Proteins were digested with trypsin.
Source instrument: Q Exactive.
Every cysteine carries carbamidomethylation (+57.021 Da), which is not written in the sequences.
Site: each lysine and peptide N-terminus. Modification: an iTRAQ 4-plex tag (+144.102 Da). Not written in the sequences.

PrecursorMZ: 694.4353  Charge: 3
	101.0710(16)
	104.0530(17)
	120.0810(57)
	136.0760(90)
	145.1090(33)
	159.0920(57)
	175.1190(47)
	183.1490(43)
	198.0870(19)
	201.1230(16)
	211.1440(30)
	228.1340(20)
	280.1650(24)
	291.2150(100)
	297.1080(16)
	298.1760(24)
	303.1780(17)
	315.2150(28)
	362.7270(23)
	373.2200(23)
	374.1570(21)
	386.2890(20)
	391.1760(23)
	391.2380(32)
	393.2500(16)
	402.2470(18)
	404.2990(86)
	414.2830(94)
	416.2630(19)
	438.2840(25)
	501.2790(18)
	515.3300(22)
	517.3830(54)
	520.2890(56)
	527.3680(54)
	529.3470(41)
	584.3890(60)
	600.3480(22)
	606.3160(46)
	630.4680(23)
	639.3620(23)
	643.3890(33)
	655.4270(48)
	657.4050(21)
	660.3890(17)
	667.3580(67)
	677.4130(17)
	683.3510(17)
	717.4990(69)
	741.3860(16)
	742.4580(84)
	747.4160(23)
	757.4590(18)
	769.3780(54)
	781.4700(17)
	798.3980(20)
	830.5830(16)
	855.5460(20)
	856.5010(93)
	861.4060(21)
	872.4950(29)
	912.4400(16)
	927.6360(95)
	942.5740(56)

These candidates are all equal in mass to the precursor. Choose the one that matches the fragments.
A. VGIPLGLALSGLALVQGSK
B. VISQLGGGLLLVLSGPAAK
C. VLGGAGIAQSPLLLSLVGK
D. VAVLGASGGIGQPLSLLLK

Pick D, VAVLGASGGIGQPLSLLLK. Compare the matched b and y ions: 2 for A, 3 for B, 2 for C and 14 for D.

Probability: 99%
Labelled peaks: {"y1": 291.2150, "y7": 927.6360, "b3": 414.2830, "b9": 856.5010, "y2": 404.2990, "b7": 742.4580, "y5": 717.4990, "b5": 584.3890, "y3": 517.3830, "b4": 527.3680, "b6": 655.4270, "internal-PL-CO": 183.1490, "intact tag": 145.1090, "internal-PL": 211.1440, "b2": 315.2150, "internal-PLS": 298.1760, "internal-PLS-H2O": 280.1650, "y4": 630.4680, "a3": 386.2890, "internal-GGI": 228.1340, "b8-H2O": 781.4700, "internal-LS": 201.1230, "y6": 830.5830, "immonium Q": 101.0710}